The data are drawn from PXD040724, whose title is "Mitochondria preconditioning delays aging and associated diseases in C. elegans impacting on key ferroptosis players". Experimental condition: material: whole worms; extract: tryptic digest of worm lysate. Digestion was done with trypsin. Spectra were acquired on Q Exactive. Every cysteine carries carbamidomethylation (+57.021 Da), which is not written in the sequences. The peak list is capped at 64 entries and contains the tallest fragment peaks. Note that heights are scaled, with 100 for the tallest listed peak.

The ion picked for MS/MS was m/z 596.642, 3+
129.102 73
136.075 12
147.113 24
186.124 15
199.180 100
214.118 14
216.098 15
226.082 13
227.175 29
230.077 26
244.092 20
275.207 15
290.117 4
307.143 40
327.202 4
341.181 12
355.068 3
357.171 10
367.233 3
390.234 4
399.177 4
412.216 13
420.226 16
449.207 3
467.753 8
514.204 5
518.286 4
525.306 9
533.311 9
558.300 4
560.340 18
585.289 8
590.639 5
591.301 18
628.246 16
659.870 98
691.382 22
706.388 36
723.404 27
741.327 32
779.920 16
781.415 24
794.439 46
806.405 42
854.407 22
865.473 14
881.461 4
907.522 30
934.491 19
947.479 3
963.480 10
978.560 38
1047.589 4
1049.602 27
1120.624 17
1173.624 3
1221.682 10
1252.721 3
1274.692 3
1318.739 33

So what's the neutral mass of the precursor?
Neutral mass = 3 × (m/z − 1.00728) = 1786.904 Da.

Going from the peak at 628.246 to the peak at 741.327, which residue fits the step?
That is a gap of 113.081, so it matches leucine or isoleucine (L/I) (residue mass 113.084).

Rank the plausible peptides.
DNFHNLLKDGTLLCK (99%)

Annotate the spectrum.
147.113 (y1), 307.143 (y2), 420.226 (y3), 533.311 (y4), 691.382 (y6), 806.405 (y7), 934.491 (y8), 467.753 (y8++), 1047.589 (y9), 706.388 (y12++), 779.920 (y13++), 558.300 (y14+++), 230.077 (b2), 514.204 (b4), 628.246 (b5), 741.327 (b6), 854.407 (b7), 129.102 (y1-H2O), 290.117 (y2-NH3), 590.639 (precursor-H2O+++), 399.177 (int NFH)